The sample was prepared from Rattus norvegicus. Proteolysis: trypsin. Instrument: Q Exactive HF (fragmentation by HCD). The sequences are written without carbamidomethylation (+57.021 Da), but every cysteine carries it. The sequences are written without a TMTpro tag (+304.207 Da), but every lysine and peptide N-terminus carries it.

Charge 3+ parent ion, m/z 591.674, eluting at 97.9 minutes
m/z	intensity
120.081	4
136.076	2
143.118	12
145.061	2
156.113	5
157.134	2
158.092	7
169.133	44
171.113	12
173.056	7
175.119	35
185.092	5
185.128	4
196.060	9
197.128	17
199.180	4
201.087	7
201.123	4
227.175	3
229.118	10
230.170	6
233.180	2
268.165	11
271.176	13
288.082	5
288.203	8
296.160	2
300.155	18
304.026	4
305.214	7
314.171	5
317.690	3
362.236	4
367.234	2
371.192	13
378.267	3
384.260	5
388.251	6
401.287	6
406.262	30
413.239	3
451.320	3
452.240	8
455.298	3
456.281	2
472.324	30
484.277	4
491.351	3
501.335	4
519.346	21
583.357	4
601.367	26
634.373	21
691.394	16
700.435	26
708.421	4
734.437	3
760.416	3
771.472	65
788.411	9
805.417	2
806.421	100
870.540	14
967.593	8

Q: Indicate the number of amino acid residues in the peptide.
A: The peptide has 14 residues.

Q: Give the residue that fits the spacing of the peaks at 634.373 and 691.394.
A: Taking the difference yields 57.021, in agreement with glycine (G), residue mass 57.021.

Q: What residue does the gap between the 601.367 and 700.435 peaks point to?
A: Delta = 99.068; match: valine (V) (residue mass 99.068).

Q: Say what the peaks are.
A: 175.119 is y1 +R | 288.203 is y2 +L | 401.287 is y3 +L | 472.324 is y4 +A | 601.367 is y5 +E | 700.435 is y6 +V | 771.472 is y7 +A | 870.540 is y8 +V | 967.593 is y9 +P | 406.262 is b1 +T | 519.346 is b2 +L | 634.373 is b3 +D | 691.394 is b4 +G | 806.421 is b5 +D | 158.092 is y1-NH3 | 271.176 is y2-NH3 | 384.260 is y3-NH3 | 455.298 is y4-NH3 | 583.357 is y5-H2O | 501.335 is b2-H2O | 788.411 is b5-H2O | 378.267 is a1 | 491.351 is a2 | 143.118 is internal-VA-CO | 145.061 is internal-DG-CO | 157.134 is internal-AL-CO | 169.133 is internal-PV-CO | 171.113 is internal-VA | 173.056 is internal-DG | 185.128 is internal-AL | 197.128 is internal-PV | 199.180 is internal-LL-CO | 201.087 is internal-EA | 201.123 is internal-LD-CO | 227.175 is internal-LL | 229.118 is internal-LD | 268.165 is internal-PVA | 288.082 is internal-DGD | 296.160 is internal-EAL-H2O | 300.155 is internal-AVE | 314.171 is internal-EAL | 367.234 is internal-PVAV | 371.192 is internal-AVEA | 413.239 is internal-VEAL | 305.214 is intact tag

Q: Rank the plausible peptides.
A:
  TLDGDPVAVEALLR [0.99]

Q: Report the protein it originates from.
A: Cysteine sulfinic acid decarboxylase (Csad, Q64611), residues 9 to 22; the same sequence is also encoded elsewhere (other genes: 1).

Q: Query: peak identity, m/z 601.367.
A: m/z 601.367 = y5; the last 5 residues (EALLR), charge 1+.

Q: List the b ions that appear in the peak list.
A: b1, b2, b3, b4 and b5.